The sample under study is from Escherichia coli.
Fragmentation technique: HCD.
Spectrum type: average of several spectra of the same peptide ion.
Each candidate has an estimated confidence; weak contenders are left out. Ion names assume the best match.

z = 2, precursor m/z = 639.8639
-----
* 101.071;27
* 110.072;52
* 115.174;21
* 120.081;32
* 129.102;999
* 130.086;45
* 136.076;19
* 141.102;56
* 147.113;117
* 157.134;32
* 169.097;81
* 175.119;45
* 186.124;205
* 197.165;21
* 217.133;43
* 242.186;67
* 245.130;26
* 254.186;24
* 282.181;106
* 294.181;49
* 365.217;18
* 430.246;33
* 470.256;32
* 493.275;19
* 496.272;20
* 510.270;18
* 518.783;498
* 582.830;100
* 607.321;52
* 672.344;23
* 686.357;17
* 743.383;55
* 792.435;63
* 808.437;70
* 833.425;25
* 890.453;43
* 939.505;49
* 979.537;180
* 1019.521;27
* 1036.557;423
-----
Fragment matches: y1 +K at 147.113, y2 +F at 294.181, y3 +A at 365.217, y4 +Q at 493.275, y5 +N at 607.321, b2 +IK at 242.186, y1-H2O at 129.102, y1-NH3 at 130.086, immonium Q at 101.071, immonium F at 120.081
Peptide: IKPFK[+58.0055]NQAFK
Probability: 90%
Modified residues: carboxymethylation on K5
Elemental formula: C61H95N15O15
Matched intensity: 37%
Bonds covered: 6 of 9
Protein: Alkyl hydroperoxide reductase C (ahpC, P0AE08)
Taxon: Escherichia coli
Residues whose order the peaks leave open: I1-K2, P3-K5